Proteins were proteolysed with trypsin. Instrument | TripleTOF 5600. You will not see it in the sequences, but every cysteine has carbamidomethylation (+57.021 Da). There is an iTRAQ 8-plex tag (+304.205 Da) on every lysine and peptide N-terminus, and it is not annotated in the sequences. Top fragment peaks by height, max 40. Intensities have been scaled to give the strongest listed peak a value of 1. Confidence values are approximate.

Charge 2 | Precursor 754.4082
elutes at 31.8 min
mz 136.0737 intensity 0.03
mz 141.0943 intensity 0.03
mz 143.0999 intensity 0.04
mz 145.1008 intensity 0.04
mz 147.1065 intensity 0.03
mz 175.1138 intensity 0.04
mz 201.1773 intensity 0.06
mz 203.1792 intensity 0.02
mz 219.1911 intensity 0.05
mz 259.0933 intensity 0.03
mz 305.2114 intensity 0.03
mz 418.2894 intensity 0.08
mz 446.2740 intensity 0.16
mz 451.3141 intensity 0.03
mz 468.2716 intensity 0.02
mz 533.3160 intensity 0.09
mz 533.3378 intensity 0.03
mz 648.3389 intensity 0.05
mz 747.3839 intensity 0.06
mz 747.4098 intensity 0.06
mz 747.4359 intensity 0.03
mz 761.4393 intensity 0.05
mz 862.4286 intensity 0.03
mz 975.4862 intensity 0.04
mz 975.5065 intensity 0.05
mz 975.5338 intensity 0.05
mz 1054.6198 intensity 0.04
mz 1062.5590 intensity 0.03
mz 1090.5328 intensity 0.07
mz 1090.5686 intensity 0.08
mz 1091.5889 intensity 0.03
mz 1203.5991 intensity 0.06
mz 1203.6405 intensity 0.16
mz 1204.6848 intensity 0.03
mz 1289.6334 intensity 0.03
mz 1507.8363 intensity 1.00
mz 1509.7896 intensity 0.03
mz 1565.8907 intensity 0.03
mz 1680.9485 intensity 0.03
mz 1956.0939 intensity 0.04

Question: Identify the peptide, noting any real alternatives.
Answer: IDIDVSDALSR (99%)

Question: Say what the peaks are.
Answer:
mz,ion
446.2740,y4
648.3389,y6
747.4098,y7
862.4286,y8
975.5065,y9
1090.5328,y10
418.2894,b1
533.3160,b2
761.4393,b4
1062.5590,b7
1507.8363,parent
305.2114,intact tag

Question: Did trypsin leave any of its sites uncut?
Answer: It has none.